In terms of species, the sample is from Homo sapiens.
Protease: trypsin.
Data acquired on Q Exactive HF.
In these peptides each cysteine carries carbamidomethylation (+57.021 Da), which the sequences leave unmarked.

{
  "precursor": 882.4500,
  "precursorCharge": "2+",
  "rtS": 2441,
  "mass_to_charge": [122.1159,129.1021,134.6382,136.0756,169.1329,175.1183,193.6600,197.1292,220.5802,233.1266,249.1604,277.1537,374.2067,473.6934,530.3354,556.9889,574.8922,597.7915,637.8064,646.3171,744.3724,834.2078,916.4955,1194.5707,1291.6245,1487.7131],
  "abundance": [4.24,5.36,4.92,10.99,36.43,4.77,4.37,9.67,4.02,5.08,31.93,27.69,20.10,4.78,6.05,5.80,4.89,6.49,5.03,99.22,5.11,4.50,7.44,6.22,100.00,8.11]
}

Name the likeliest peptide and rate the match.
IYPVPYDQEELKNR, secure

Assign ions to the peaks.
{"1291.6245": "y10", "646.3171": "y10 2+", "169.1329": "PV-CO internal", "249.1604": "a2", "277.1537": "b2", "374.2067": "b3", "136.0756": "imm Y", "197.1292": "PV internal", "597.7915": "y9 2+", "1194.5707": "y9", "530.3354": "y4", "744.3724": "y12 2+", "637.8064": "y10-NH3 2+", "175.1183": "y1"}

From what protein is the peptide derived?
UDP-glucuronosyltransferase 1A6 (UGT1A6, P19224), residues 77 to 90.